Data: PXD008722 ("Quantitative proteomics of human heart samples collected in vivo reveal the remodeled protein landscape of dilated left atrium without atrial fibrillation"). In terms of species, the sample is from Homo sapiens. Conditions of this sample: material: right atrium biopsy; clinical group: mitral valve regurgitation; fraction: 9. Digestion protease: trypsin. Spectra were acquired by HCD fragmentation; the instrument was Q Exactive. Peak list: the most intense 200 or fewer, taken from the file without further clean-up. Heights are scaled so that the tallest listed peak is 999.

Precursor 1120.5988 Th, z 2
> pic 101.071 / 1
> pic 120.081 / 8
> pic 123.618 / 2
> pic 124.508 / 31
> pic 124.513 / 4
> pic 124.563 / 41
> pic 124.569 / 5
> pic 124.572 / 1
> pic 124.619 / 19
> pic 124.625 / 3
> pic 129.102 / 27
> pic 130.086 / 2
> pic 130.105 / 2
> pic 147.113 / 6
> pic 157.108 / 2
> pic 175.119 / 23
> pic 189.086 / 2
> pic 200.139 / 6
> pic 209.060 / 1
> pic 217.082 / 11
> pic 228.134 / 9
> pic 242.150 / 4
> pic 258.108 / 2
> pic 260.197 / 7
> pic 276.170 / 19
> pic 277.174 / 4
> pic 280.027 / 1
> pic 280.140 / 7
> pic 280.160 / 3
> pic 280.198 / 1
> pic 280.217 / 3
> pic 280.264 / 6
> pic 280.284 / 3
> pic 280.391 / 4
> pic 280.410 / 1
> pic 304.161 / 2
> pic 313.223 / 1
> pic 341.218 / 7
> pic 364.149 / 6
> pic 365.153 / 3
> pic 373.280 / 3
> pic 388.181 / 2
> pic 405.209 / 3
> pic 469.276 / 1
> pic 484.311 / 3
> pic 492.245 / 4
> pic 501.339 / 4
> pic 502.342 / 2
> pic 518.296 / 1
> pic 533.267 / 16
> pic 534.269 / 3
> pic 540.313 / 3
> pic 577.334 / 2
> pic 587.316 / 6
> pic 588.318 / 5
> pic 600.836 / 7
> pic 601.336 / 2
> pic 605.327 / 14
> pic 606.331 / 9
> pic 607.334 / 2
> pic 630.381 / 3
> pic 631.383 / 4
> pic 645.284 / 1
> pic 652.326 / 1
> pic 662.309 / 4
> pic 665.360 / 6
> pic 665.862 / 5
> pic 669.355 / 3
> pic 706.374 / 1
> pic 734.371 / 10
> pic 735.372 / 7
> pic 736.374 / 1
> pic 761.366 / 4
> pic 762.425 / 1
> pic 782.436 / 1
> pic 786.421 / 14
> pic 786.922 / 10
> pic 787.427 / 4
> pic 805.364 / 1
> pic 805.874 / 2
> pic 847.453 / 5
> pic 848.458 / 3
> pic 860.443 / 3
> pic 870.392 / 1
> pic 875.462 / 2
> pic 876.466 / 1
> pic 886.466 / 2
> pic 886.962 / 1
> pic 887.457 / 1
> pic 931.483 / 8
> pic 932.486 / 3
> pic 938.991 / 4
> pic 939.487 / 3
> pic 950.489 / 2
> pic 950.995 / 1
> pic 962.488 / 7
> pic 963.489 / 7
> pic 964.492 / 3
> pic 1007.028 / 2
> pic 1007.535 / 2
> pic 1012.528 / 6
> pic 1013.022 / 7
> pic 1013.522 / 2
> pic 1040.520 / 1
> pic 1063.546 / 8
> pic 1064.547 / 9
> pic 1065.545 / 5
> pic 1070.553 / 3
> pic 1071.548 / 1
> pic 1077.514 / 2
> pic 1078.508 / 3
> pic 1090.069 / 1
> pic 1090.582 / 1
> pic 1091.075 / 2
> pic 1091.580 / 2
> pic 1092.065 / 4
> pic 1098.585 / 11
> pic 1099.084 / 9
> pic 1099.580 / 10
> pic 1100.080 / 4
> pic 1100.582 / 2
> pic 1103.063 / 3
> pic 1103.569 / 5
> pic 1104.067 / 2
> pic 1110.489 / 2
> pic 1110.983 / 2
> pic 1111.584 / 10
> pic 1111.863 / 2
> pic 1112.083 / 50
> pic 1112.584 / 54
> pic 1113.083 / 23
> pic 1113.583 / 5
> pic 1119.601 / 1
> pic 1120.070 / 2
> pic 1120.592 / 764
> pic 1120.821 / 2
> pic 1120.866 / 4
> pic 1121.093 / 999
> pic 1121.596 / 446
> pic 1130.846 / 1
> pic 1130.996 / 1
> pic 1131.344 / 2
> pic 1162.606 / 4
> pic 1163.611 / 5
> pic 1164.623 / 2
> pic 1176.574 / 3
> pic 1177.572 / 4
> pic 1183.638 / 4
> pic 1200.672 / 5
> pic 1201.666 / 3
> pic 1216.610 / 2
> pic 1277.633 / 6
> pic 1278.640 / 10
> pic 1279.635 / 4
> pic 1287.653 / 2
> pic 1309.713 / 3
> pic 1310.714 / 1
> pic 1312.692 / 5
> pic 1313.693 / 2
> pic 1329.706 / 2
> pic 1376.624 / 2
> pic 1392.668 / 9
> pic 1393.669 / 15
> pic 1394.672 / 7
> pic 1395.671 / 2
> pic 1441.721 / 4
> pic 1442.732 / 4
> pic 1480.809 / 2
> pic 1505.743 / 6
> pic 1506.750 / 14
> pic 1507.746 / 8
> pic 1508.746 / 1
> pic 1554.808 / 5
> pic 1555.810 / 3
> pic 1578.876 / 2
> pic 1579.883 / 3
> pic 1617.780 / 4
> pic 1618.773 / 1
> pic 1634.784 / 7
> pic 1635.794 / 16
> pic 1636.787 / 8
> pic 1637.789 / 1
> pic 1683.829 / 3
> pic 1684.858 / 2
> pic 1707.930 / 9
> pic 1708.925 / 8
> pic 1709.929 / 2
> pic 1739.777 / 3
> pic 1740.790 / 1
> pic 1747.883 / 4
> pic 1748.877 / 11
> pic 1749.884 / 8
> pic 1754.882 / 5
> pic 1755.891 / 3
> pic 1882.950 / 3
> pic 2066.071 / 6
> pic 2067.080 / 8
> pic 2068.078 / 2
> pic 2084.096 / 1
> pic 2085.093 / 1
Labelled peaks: 1121.093 precursor²⁺ isotope; 1120.592 precursor²⁺; 1121.596 precursor²⁺ 2nd isotope; 1112.584 precursor-NH3²⁺ isotope; 1112.083 precursor-NH3²⁺; 1113.083 precursor-NH3²⁺ 2nd isotope; 175.119 y1; 533.267 y4; 786.421 y13²⁺; 1111.584 precursor-H2O²⁺; 786.922 y13²⁺ isotope; 1707.930 b15; 228.134 b2; 931.483 y8; 1708.925 b15 isotope; 2067.080 b18 isotope; 341.218 b3; 600.836 y10²⁺; 2066.071 b18; 200.139 a2; 665.360 y11²⁺; 1012.528 a9; 1200.672 y10; 1113.583 precursor-NH3²⁺ 3rd isotope; 1754.882 y15-NH3; 1554.808 y13-NH3; 1312.692 y11-NH3; 665.862 y11²⁺ isotope; 1441.721 y12-NH3; 1442.732 y12-NH3 isotope; 787.427 y13²⁺ 2nd isotope; 662.309 y5; 1183.638 y10-NH3; 1309.713 b11; 669.355 b6; 860.443 y7; 1579.883 b14 isotope; 540.313 b5; 932.486 y8 isotope; 1755.891 y15-NH3 isotope; 534.269 y4 isotope; 1555.810 y13-NH3 isotope; 1070.553 y9-NH3; 1882.950 y16-NH3; 1201.666 y10 isotope; 405.209 y3; 2068.078 b18 2nd isotope; 950.489 y16²⁺; 1709.929 b15 2nd isotope; 1007.535 y17²⁺ isotope; 1578.876 b14; 1007.028 y17²⁺; 388.181 y3-NH3; 157.108 y1-H2O; 1313.693 y11-NH3 isotope; 1329.706 y11; 304.161 y2; 601.336 y10²⁺ isotope; 886.466 y15²⁺; 1040.520 b9; 469.276 b4; 101.071 Imm-Q; 645.284 y5-NH3; 652.326 b6-NH3; 950.995 y16²⁺ isotope; 1071.548 y9-NH3 isotope; 1310.714 b11 isotope; 313.223 a3; 782.436 b7; 886.962 y15²⁺ isotope; 887.457 y15²⁺ 2nd isotope
Putative IDs: {"NLLQAELEELRAVVEQTER": "99%"}
Elemental formula: C95H162N28O34; Explained intensity: 80%; Bonds covered: 15 of 18; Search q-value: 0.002; Cleavage: one end was not made by the enzyme; Order not fixed by the main ion series: N1-L2, L10-R11